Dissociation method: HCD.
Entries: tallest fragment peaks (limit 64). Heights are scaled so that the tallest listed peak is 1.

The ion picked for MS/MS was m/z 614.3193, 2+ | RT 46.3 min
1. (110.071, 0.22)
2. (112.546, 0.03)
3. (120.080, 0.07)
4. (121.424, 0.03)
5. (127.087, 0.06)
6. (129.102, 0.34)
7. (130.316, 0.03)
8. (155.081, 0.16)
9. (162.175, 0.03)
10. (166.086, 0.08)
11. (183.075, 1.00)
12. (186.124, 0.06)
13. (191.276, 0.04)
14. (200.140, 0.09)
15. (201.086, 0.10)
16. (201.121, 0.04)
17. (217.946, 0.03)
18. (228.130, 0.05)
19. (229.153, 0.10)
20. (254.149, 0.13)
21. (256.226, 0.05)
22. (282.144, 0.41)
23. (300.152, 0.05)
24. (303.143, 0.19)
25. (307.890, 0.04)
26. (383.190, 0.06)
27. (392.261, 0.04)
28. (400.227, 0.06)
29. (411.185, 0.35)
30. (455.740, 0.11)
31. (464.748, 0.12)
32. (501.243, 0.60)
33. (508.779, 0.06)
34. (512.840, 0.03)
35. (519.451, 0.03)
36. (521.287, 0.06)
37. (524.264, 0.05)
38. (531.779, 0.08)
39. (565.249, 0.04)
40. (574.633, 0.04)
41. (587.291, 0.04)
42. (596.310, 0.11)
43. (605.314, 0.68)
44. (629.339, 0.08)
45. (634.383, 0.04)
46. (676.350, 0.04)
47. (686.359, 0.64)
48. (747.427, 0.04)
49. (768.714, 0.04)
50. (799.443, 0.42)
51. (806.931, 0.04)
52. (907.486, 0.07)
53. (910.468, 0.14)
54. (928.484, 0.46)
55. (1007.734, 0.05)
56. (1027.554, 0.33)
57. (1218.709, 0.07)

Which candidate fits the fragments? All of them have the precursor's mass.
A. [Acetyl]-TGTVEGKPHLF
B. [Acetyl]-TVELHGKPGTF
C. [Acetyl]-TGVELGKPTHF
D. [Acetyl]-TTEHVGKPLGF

Selected: C, [Acetyl]-TGVELGKPTHF. Counting the matched b and y ions gives 4 for A, 2 for B, 13 for C and 2 for D.

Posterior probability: 0.99
Ion assignments: y(1) +F = 166.086, y(2) +H = 303.143, y(4) +PT = 501.243, y(5) +K = 629.339, y(6) +G = 686.359, y(7) +L = 799.443, y(7)^2 = 400.227, y(8) +E = 928.484, y(8)^2 = 464.748, y(9) +V = 1027.554, b(2) +[Acetyl]-TG = 201.086, b(3) +V = 300.152, b(10)^2 = 531.779, y(8)-H2O = 910.468, y(8)-H2O^2 = 455.740, b(2)-H2O = 183.075, b(3)-H2O = 282.144, b(4)-H2O = 411.185, b(5)-H2O = 524.264, b(9)-H2O = 907.486, parent-H2O^2 = 605.314, GK internal = 186.124, imm. H = 110.071, imm. F = 120.080